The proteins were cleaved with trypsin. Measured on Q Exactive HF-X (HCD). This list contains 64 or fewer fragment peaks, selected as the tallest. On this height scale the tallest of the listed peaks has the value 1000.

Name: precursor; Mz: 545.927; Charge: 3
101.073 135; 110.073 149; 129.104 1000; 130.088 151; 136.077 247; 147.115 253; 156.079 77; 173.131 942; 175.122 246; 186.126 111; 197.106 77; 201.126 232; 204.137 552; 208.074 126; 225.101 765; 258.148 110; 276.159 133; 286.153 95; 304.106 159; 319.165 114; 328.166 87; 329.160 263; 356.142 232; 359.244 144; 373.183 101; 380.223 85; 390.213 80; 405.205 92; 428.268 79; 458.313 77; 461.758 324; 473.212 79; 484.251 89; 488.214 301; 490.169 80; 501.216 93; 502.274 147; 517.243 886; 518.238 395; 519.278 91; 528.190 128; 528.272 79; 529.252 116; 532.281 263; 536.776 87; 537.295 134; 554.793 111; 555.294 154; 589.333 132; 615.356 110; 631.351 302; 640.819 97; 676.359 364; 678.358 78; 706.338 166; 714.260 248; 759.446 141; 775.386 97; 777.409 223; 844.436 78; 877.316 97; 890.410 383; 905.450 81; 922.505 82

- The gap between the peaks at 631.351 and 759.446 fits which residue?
  The residue matching the gap of 128.095 is lysine (K), residue mass 128.095.

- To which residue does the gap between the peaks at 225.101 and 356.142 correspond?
  The gap amounts to 131.041; the matching residue is methionine (M) at residue mass 131.040.

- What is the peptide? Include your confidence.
  SHMGDAN[Deamidated]YKVNVDGK
Probability correct: 99%

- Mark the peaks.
  147.115 y1; 204.137 y2; 319.165 y3; 532.281 y5; 631.351 y6; 759.446 y7; 380.223 y7++; 922.505 y8; 461.758 y8++; 519.278 y9++; 554.793 y10++; 640.819 y12++; 706.338 y13++; 225.101 b2; 356.142 b3; 528.190 b5; 714.260 b7; 877.316 b8; 129.104 y1-H2O; 130.088 y1-NH3; 186.126 y2-H2O; 197.106 a2; 110.073 imm. H; 136.077 imm. Y; 555.294 y10++ isotope

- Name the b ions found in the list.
  b2, b3, b5, b7 and b8.